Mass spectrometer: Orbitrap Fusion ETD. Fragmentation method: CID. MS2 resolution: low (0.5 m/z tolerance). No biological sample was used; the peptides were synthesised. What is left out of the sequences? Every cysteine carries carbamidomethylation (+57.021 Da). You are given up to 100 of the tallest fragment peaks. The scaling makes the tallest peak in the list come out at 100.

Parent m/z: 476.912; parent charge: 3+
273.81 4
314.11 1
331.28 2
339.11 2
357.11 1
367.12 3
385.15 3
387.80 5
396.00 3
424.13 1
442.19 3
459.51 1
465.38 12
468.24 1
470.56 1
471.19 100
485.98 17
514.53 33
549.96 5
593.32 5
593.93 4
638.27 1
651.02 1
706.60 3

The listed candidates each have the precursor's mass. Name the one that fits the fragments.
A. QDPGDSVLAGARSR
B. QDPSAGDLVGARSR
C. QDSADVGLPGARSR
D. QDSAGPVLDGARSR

Pick D, QDSAGPVLDGARSR. b and y ion matches: 3 for A, 4 for B, 6 for C and 9 for D.

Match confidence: near certain
Explained peaks: 273.81: y5 2+, 387.80: y7 2+ +LD, 485.98: y9 2+ +PV, 514.53: y10 2+ +G, 549.96: y11 2+ +A, 367.12: y11 3+, 593.32: y12 2+ +S, 396.00: y12 3+